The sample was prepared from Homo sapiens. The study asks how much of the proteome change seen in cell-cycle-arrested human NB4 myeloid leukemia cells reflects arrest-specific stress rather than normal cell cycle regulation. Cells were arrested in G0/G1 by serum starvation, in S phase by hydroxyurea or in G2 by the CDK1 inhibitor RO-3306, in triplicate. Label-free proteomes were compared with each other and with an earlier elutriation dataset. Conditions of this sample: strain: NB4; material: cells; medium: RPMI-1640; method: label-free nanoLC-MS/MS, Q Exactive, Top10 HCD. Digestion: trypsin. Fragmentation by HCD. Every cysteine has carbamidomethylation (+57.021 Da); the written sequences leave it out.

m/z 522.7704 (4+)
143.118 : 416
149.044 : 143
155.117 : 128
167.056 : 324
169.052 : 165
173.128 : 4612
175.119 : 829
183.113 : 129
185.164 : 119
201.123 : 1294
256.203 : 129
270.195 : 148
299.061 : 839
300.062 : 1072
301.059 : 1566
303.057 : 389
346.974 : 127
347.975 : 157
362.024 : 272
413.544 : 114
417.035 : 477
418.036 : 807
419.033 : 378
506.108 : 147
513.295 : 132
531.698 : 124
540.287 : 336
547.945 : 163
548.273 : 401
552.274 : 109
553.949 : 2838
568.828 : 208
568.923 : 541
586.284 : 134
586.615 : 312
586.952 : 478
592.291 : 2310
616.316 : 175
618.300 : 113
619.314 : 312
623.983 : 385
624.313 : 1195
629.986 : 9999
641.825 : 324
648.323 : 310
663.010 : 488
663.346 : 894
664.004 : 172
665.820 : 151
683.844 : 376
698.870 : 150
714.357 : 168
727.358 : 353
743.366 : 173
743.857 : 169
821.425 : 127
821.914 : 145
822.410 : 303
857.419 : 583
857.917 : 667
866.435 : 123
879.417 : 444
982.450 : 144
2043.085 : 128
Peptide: TVIDSQTHYRLREAQDR
How sure: 90%
Modified residues: none
Formula: C87H142N30O30
Monoisotopic mass: 2087.0508 Da
Protein match: Transmembrane emp24 domain-containing protein 3 (TMED3, Q9Y3Q3)
Residues: 153-169
Measured neutral mass: 2087.052 Da
Residues the ladder does not order: S5-D16
Explained peaks: [(175.119, "y(1)"), (553.949, "y(13)^3"), (592.291, "y(14)^3"), (629.986, "y(15)^3"), (663.010, "y(16)^3"), (201.123, "b(2)"), (663.346, "y(10)-H2O^2"), (714.357, "y(11)-NH3^2"), (821.914, "y(13)-NH3^2"), (879.417, "y(14)-NH3^2"), (183.113, "b(2)-H2O"), (727.358, "b(7)-H2O"), (173.128, "a(2)"), (270.195, "int RL")]